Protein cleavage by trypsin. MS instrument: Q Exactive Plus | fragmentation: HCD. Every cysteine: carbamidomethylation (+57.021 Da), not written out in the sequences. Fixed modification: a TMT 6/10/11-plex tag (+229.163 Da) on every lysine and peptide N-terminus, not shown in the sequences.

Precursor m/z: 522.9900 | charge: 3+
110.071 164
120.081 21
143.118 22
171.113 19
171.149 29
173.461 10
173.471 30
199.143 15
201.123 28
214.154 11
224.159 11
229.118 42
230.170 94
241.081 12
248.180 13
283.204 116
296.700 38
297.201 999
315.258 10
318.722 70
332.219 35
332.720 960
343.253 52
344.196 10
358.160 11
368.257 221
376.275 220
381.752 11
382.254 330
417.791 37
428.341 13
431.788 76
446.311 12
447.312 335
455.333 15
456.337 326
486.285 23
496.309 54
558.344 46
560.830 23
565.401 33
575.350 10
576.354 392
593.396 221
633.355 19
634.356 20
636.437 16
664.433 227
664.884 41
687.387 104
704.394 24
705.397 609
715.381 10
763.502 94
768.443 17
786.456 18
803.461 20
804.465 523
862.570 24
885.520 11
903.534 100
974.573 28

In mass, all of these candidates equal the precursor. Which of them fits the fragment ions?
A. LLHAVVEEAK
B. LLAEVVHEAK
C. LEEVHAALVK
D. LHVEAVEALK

LLHAVVEEAK, listed as A. Matches among the b and y ions: 20 for A, 8 for B, 2 for C and 2 for D.

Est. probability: 99%
Marked peaks: 376.275 = y1+, 447.312 = y2+, 224.159 = y2++, 576.354 = y3+, 705.397 = y4+, 804.465 = y5+, 903.534 = y6+, 974.573 = y7+, 343.253 = b1+, 456.337 = b2+, 593.396 = b3+, 297.201 = b3++, 664.433 = b4+, 332.720 = b4++, 763.502 = b5+, 382.254 = b5++, 862.570 = b6+, 431.788 = b6++, 496.309 = b7++, 560.830 = b8++, 558.344 = y3-H2O+, 687.387 = y4-H2O+, 344.196 = y4-H2O++, 786.456 = y5-H2O+, 885.520 = y6-H2O+, 315.258 = a1+, 428.341 = a2+, 565.401 = a3+, 636.437 = a4+, 143.118 = internal AV-CO, 171.113 = internal AV, 171.149 = internal VV-CO, 199.143 = internal VV, 201.123 = internal VE-CO, 229.118 = internal VE, 358.160 = internal VEE, 110.071 = immonium H, 230.170 = cleaved tag